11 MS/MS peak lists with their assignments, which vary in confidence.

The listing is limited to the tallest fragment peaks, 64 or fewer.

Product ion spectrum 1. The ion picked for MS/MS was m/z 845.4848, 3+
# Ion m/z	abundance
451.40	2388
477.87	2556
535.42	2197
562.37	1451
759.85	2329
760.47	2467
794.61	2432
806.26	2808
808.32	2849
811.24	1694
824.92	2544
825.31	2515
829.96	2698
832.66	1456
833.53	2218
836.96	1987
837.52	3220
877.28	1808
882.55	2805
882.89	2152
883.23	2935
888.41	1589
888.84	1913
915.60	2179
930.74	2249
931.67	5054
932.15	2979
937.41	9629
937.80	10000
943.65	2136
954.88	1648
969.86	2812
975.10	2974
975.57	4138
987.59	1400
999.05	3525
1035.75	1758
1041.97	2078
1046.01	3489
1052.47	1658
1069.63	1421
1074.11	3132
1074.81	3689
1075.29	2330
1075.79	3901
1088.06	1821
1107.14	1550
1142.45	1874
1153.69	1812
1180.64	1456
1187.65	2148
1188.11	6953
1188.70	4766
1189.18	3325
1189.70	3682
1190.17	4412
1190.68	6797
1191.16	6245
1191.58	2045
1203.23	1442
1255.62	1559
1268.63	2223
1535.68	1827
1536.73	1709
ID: (tmtpro)-GSIVWQEVFDDK(tmtpro)AK(tmtpro) (highly likely, 95%)
Calculated monoisotopic mass: 2533.4362 Da
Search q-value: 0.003
Protein's organism: Homo sapiens
Labelled peaks: 451.40 y1, 477.87 y7³⁺ or y3²⁺, 535.42 y4²⁺, 562.37 b3, 937.80 y10²⁺, 954.88 y3, 975.57 b6, 1069.63 y4

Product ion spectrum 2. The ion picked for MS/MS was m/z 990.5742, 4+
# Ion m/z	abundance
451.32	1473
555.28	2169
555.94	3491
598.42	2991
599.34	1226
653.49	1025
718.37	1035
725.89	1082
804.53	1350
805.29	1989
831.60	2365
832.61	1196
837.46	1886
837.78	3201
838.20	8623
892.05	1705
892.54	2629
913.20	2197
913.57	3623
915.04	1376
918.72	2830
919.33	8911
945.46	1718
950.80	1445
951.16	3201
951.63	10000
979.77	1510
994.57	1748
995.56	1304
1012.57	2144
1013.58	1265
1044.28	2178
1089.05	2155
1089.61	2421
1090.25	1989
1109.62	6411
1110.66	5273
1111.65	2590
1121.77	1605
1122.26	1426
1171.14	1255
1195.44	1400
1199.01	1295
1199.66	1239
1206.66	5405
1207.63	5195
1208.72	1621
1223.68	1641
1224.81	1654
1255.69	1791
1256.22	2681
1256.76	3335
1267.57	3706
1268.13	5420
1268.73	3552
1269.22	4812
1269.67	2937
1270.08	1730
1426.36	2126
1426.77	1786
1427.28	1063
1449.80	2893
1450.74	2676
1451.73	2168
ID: (tmtpro)-LVNSLYPDGSK(tmtpro)PVK(tmtpro)VPENPPSMVFK(tmtpro) (almost certain, 99%)
Calculated monoisotopic mass: 3958.2748 Da
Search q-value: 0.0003
Protein's organism: Homo sapiens
Labelled peaks: 451.32 y1, 555.28 y7²⁺, 598.42 y2, 599.34 y2 13C, 718.37 b4, 831.60 b5, 832.61 b5 13C, 837.78 b15³⁺, 892.05 b11²⁺, 918.72 y17³⁺, 951.16 b18³⁺, 994.57 b6, 995.56 b6 13C, 1012.57 y6, 1013.58 y6 13C, 1089.61 y14²⁺, 1109.62 y7, 1110.66 y7 13C, 1206.66 b8 or b14²⁺, 1223.68 y8, 1256.22 b15²⁺, 1449.80 y10, 1450.74 y10 13C

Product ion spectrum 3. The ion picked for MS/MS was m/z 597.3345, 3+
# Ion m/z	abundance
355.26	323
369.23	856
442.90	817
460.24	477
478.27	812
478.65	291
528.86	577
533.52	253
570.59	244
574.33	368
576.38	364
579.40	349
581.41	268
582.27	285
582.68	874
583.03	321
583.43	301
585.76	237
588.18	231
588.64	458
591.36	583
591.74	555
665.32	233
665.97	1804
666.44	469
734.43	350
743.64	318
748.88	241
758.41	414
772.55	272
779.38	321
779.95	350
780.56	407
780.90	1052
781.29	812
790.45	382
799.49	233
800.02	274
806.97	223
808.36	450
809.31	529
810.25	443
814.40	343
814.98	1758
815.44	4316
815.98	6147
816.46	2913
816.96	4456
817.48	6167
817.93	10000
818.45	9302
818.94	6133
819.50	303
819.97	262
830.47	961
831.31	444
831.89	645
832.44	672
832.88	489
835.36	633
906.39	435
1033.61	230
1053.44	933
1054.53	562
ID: (tmtpro)-K(tmtpro)FATC(cam)NPSTR (almost certain, 99%)
Calculated monoisotopic mass: 1788.9802 Da
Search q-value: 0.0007
Protein's organism: Homo sapiens
Labelled peaks: 369.23 b1²⁺, 442.90 b2²⁺, 460.24 y4, 478.27 b3²⁺, 574.33 y5, 665.97 b6²⁺, 734.43 y6, 835.36 y7, 906.39 y8, 1053.44 y9, 1054.53 y9 13C

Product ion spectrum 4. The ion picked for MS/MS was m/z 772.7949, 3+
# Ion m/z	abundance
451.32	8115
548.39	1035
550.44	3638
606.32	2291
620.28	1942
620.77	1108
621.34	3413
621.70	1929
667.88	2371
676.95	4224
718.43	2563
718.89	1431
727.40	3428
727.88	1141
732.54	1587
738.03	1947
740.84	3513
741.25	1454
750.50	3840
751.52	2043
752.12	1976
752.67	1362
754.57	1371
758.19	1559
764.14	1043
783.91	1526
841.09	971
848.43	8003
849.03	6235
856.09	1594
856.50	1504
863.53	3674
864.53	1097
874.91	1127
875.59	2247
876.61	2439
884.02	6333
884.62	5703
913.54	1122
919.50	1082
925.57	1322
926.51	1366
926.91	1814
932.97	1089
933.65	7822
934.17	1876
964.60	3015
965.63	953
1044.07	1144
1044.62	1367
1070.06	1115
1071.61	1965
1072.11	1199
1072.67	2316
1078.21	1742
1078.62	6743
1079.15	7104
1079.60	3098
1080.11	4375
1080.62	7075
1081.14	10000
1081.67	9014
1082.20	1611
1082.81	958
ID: (tmtpro)-WDK(tmtpro)NSLTLEAVK(tmtpro) (almost certain, 99%)
Calculated monoisotopic mass: 2315.3671 Da
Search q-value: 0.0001
Protein's organism: Homo sapiens
Labelled peaks: 451.32 y1, 550.44 y2, 606.32 b2, 621.34 y3, 676.95 b6²⁺, 727.40 b7²⁺, 750.50 y4, 751.52 y4 13C, 783.91 b8²⁺, 848.43 b9²⁺, 856.09 y10²⁺, 863.53 y5, 864.53 y5 13C, 884.02 b10²⁺, 913.54 y11²⁺, 933.65 b11²⁺, 964.60 y6, 965.63 y6 13C

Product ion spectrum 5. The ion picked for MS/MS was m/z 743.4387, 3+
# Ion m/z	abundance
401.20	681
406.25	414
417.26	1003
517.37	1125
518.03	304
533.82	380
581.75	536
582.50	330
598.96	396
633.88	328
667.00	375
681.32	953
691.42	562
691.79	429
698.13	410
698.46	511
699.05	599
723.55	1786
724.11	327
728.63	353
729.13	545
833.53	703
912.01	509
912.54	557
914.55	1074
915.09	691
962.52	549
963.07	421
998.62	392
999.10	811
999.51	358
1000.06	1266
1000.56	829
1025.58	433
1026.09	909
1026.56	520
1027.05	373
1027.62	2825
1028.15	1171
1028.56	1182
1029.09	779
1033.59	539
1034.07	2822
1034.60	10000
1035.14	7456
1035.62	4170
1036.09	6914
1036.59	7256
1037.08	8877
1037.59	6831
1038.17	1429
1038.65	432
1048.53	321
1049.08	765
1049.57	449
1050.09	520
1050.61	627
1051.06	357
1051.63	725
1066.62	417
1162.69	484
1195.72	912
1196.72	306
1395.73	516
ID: (tmtpro)-TVK(tmtpro)EEAEK(tmtpro)PER (highly likely, 90%)
Calculated monoisotopic mass: 2227.2994 Da
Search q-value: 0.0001
Protein's organism: Homo sapiens
Labelled peaks: 401.20 y3, 406.25 b1, 417.26 y4²⁺, 517.37 y6²⁺, 581.75 y7²⁺, 633.88 b6²⁺, 698.46 b7²⁺, 833.53 y4, 912.01 y10²⁺, 914.55 b8²⁺, 962.52 y5, 963.07 b9²⁺, 1027.62 b10²⁺, 1033.59 y6, 1066.62 b4, 1162.69 y7, 1195.72 b5, 1196.72 b5 13C, 1395.73 b7

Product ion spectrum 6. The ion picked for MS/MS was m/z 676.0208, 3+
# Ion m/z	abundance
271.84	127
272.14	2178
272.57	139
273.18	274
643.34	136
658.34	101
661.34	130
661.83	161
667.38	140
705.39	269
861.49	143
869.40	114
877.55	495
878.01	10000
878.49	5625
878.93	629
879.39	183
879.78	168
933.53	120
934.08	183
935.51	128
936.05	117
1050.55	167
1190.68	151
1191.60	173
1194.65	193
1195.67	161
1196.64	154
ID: (tmtpro)-VEGDNC(cam)EVK(tmtpro)DPR (about even, 60%)
Labelled peaks: 272.14 y2, 705.39 b4, 878.01 b10²⁺

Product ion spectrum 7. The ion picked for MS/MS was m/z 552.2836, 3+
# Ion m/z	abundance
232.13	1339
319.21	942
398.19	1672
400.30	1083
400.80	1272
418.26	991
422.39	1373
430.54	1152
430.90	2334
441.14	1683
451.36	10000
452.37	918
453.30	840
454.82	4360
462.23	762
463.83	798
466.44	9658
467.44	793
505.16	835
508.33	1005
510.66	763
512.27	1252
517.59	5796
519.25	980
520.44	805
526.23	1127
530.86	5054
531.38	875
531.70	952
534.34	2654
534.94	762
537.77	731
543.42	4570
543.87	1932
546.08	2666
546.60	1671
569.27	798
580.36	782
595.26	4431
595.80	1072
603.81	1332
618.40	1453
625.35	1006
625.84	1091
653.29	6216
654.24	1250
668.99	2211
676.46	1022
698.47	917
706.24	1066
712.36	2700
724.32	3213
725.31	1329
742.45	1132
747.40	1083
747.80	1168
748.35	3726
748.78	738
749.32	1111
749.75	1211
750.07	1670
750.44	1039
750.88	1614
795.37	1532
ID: (tmtpro)-EALGGQAEEFSGR (almost certain, 99%)
Calculated monoisotopic mass: 1653.8283 Da
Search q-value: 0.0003
Protein's organism: Homo sapiens
Labelled peaks: 232.13 y2, 319.21 y3, 398.19 y7²⁺, 430.90 b6²⁺, 462.23 y8²⁺, 466.44 b7²⁺, 519.25 y10²⁺, 530.86 b8²⁺, 546.60 parent-H2O³⁺, 595.26 y5, 618.40 b3, 668.99 b10²⁺, 712.36 b11²⁺, 724.32 y6, 725.31 y6 13C, 795.37 y7

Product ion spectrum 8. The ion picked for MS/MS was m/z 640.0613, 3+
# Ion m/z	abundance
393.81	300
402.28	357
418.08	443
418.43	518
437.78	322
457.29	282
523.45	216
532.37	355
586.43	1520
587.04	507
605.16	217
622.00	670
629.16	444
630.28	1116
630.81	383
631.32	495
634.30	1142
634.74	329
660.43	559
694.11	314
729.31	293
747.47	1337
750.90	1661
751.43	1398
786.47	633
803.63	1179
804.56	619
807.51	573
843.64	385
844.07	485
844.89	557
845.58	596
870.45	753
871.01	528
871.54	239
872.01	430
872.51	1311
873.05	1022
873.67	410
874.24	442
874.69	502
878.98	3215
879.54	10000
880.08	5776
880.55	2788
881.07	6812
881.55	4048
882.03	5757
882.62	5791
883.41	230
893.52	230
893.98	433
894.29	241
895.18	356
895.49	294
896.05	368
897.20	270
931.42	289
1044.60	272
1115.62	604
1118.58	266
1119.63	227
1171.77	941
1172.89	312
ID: (tmtpro)-LNQSPSLAPVK(tmtpro)R (almost certain, 99%)
Calculated monoisotopic mass: 1917.1657 Da
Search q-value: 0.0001
Protein's organism: Homo sapiens
Labelled peaks: 418.43 b1, 532.37 b2, 586.43 y8²⁺, 630.28 y9²⁺, 634.30 parent-H2O³⁺, 660.43 b3, 694.11 y10²⁺, 747.47 b4, 750.90 y11²⁺, 803.63 y4, 804.56 y4 13C, 872.51 b11²⁺, 874.69 y5, 931.42 b6, 1044.60 b7, 1115.62 b8, 1171.77 y8, 1172.89 y8 13C

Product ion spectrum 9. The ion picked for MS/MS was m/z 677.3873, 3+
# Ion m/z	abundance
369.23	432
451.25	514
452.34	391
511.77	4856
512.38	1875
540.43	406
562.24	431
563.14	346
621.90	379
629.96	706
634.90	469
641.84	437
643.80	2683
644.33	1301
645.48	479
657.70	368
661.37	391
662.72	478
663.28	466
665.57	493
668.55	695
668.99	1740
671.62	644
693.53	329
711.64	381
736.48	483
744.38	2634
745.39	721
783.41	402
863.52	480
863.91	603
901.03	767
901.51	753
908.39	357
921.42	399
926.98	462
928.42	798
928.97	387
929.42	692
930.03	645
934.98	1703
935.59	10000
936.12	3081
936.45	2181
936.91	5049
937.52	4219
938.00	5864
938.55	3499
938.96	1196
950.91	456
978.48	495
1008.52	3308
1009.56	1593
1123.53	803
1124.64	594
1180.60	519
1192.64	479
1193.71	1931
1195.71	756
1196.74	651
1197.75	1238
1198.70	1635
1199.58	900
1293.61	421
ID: (tmtpro)-K(tmtpro)LGDTYPSISNAR (almost certain, 99%)
Calculated monoisotopic mass: 2029.1453 Da
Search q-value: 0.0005
Protein's organism: Homo sapiens
Labelled peaks: 511.77 b4²⁺, 643.80 b6²⁺, 744.38 y7, 745.39 y7 13C, 1008.52 y9, 1009.56 y9 13C, 1123.53 y10, 1124.64 y10 13C, 1180.60 y11, 1293.61 y12

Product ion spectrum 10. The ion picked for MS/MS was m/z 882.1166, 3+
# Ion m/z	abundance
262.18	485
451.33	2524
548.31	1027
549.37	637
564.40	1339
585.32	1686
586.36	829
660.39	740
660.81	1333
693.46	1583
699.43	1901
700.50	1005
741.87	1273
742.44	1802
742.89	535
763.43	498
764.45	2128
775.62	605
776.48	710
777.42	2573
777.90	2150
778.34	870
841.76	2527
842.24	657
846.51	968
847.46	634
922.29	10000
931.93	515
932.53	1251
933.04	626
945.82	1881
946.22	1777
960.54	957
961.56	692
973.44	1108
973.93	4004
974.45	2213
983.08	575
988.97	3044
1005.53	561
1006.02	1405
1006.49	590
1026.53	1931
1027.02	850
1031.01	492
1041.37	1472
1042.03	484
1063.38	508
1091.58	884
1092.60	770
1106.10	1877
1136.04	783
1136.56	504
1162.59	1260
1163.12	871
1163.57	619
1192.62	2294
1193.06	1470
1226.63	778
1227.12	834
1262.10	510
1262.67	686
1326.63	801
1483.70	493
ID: (tmtpro)-GWEVVESDLYAMNFNPIISR (highly likely, 90%)
Calculated monoisotopic mass: 2643.3328 Da
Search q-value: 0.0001
Protein's organism: Homo sapiens
Labelled peaks: 262.18 y2, 548.31 b2, 585.32 y5, 586.36 y5 13C, 699.43 y6, 700.50 y6 13C, 741.87 b10²⁺, 776.48 b4, 777.42 y13²⁺ or b11²⁺, 846.51 y7, 847.46 y7 13C, 960.54 y8, 961.56 y8 13C, 973.93 b14²⁺, 1091.58 y9 or b7, 1162.59 y10, 1226.63 b19-H2O²⁺

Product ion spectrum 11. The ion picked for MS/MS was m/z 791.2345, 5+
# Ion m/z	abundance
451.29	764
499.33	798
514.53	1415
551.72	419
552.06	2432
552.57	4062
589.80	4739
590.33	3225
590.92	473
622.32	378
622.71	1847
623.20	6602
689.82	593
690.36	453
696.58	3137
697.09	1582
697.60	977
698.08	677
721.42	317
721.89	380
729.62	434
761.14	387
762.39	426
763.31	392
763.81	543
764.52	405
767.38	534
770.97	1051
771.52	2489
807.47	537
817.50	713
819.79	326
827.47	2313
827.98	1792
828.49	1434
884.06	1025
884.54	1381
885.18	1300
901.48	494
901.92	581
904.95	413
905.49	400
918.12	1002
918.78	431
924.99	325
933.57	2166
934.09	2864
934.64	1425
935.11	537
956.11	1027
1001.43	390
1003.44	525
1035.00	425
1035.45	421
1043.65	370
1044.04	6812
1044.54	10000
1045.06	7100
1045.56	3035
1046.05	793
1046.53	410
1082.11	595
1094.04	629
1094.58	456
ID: (tmtpro)-FK(tmtpro)LPPGEYILVPSTFEPNK(tmtpro)DGDFC(cam)IR (almost certain, 99%)
Calculated monoisotopic mass: 3951.1426 Da
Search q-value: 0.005
Protein's organism: Homo sapiens
Labelled peaks: 696.58 y15³⁺, 767.38 y6, 770.97 b8²⁺, 827.47 b9²⁺, 884.06 b10²⁺, 884.54 b2, 933.57 b11²⁺, 1044.04 y15²⁺, 1094.58 b4

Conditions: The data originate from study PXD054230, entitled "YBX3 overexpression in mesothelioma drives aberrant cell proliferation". Organism of origin: Homo sapiens. Conditions of this sample: material: cultured cells; mixed conditions: mesothelioma patient-derived cell lines 7T, 8T, 13T and healthy primary control cells. Protease used: trypsin. The instrument was Orbitrap Fusion Lumos, and the fragmentation method was CID. Fragment m/z values are accurate only to about 0.5.